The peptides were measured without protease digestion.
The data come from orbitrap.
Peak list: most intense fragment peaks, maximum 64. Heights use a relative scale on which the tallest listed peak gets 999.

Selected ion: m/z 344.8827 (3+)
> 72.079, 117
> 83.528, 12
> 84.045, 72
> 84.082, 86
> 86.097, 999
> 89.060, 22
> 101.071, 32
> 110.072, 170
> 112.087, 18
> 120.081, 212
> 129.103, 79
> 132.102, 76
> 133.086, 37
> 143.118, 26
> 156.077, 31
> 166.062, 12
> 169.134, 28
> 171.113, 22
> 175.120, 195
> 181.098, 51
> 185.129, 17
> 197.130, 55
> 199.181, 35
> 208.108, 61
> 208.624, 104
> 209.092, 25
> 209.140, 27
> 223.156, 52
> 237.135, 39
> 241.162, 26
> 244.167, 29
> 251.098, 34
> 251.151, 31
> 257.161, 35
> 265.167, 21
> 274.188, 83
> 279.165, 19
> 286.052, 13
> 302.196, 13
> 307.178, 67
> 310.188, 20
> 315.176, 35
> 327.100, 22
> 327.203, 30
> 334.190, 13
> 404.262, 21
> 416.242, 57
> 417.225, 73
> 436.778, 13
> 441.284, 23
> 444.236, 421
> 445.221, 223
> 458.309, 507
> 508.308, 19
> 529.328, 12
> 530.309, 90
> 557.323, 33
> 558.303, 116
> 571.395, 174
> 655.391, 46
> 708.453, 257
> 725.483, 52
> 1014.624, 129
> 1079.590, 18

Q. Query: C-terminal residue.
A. Residue: arginine (R).

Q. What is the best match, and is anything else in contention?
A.
  QPVHILAVR (confidence 99%)

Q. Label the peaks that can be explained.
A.
175.12	y1
274.19	y2
458.31	y4
571.40	y5
708.45	y6
404.26	y7++
302.20	y8+++
257.16	y2-NH3
441.28	y4-NH3
208.11	b2-H2O
209.09	b2-NH3
307.18	b3-H2O
444.24	b4-H2O
445.22	b4-NH3
557.32	b5-H2O
558.30	b5-NH3
279.17	b5-H2O++
101.07	a1
143.12	int AV-CO
169.13	int PV-CO
171.11	int AV
185.13	int LA
197.13	int PV
209.14	int VH-CO
223.16	int HI-CO
237.14	int VH
251.15	int HI
334.19	int PVH
84.05	Q-NH3 immonium
86.10	L/I immonium
110.07	H immonium
112.09	R-NH3 immonium